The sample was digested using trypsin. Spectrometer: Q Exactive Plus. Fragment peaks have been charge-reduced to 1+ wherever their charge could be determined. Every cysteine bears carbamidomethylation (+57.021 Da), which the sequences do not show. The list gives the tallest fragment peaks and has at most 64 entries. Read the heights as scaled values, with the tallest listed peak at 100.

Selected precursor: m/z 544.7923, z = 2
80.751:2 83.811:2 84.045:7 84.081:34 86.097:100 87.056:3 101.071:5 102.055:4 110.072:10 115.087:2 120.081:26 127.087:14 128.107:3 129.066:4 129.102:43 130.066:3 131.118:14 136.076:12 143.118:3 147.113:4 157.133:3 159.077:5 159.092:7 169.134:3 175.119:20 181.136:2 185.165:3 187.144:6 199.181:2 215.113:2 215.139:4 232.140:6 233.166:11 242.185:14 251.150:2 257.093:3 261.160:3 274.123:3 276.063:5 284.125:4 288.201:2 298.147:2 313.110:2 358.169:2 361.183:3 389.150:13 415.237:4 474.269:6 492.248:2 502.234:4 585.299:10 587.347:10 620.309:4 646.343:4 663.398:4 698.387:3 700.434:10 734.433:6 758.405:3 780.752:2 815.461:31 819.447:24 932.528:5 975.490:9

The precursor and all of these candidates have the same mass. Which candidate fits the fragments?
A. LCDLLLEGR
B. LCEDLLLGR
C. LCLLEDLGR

Option A. How many b and y ions does each candidate match? 11 for A, 5 for B and 5 for C.

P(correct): 0.99
Labelled peaks: y1 (175.12) | y2 (232.14) | y3 (361.18) | y4 (474.27) | y5 (587.35) | y6 (700.43) | y7 (815.46) | y8 (975.49) | b2 (274.12) | b3 (389.15) | b4 (502.23) | y2-NH3 (215.11) | immonium E-H2O (84.05) | immonium L/I (86.10) | immonium E (102.06)